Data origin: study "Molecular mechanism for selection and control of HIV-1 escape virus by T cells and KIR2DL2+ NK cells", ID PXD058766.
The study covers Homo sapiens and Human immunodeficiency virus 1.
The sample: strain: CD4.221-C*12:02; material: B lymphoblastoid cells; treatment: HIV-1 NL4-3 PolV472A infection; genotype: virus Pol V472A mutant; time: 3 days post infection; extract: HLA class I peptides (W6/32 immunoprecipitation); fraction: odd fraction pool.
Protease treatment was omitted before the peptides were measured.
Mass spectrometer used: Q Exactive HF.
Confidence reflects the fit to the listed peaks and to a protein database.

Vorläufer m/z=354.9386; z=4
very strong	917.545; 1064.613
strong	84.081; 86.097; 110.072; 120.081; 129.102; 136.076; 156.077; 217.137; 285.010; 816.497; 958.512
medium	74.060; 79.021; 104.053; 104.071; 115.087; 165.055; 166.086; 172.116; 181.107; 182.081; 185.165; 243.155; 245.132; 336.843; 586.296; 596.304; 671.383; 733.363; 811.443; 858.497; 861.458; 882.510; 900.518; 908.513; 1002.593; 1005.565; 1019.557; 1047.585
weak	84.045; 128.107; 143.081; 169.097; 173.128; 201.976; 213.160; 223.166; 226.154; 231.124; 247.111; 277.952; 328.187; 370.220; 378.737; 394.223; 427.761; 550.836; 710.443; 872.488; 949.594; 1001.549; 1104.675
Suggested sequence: MLVDPKHHRHF
Probability correct: 99%
Alternative assignments: n/a
Mods: none; Molecular formula: C64H97N21O14S; Monoisotopic mass: 1415.7245 Da; Precursor error: +0.6 ppm; Explained intensity: 32%; Bonds covered: 6 of 10; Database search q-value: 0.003; Source protein: Vigilin (HDLBP, Q00341); Species: Homo sapiens; Precursor neutral mass: 1415.725 Da; Order not shown by the fragments: M1-L2, V3-D4, H8-H10
Annotated peaks: Imm-F 120.08; Imm-L/I 86.10; Imm-K-NH3 84.08; a2 217.14; y7 958.51; Imm-H 110.07; y1 166.09; Imm-M 104.05; y5 733.36; b2 245.13; y4 596.30; y6 861.46; internal-LVD 328.19